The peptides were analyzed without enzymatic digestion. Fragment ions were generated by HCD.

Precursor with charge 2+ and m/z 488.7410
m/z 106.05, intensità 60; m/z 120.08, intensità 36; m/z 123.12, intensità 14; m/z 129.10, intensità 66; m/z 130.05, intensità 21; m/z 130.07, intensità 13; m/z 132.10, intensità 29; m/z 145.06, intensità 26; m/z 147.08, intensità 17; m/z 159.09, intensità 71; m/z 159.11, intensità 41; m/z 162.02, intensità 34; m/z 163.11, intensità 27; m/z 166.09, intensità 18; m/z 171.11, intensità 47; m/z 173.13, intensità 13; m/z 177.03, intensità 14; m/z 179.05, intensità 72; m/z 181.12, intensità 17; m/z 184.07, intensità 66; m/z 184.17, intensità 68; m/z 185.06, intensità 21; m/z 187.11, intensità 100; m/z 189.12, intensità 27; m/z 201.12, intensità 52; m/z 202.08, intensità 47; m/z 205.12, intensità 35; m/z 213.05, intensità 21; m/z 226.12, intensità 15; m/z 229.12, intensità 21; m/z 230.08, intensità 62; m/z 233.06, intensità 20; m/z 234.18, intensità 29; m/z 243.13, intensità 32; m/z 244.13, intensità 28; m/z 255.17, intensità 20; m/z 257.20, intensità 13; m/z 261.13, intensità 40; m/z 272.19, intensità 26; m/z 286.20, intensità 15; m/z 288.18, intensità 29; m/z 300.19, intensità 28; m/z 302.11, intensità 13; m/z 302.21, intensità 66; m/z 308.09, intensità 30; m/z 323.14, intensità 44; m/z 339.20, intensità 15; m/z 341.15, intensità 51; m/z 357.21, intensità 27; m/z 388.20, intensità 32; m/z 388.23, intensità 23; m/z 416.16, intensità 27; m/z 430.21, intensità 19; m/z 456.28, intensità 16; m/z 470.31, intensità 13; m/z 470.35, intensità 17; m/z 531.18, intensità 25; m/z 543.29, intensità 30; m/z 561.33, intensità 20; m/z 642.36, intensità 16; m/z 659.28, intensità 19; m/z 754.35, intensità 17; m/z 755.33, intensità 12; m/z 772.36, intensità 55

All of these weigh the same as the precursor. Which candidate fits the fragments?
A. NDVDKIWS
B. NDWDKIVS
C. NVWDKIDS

NDWDKIVS, choice B. Tally of matched b and y ions: 2 for A, 8 for B and 1 for C.

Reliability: 99%
Fragment ions: y1 = 106.05; W immonium = 159.09; y2-H2O = 187.11; a2 = 202.08; y2 = 205.12; b2-NH3 = 213.05; b2 = 230.08; y3-H2O = 300.19; DKI internal = 357.21; b3 = 416.16; WDK internal = 430.21; DKIV internal = 456.28; b4 = 531.18; WDKI internal = 543.29; y5 = 561.33; b5 = 659.28; b6-H2O = 754.35; b6-NH3 = 755.33; b6 = 772.36